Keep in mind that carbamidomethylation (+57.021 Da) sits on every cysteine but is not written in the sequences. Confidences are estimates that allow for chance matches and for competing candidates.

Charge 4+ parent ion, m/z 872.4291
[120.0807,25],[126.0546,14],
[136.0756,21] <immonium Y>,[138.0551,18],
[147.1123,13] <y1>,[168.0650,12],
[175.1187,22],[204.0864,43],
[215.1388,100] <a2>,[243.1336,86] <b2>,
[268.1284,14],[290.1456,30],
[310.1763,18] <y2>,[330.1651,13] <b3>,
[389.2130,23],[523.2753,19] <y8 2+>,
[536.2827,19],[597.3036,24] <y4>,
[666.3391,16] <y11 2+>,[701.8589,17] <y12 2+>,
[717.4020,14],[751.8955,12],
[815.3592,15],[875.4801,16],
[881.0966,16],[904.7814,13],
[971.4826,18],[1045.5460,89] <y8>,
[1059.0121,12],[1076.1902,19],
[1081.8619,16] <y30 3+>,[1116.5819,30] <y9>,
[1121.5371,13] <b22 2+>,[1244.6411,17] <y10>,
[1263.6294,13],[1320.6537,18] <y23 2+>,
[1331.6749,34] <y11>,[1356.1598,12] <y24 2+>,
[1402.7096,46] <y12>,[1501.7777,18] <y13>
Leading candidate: IESSSASLAN[Deamidated]GHTLDLNCLVASQAPHTITWYK via the M+1 peak, probability 0.85; else something unlisted, probability 0.15
Modified residues: deamidation on N10 | Molecular formula: C152H237N41O51S | Calculated monoisotopic mass: 3484.6933 Da | Intensity explained: 63% | Cleavages seen: 13 of 31 | Organism: Homo sapiens | Order taken from the database: I1-E2, S4-L8, N10-L19, P25-I28, T29-W30

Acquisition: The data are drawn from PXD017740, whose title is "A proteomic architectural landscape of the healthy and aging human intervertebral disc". The sample derives from Homo sapiens. Enzymatic digestion was performed using trypsin. Acquisition: HCD on Orbitrap Fusion Lumos.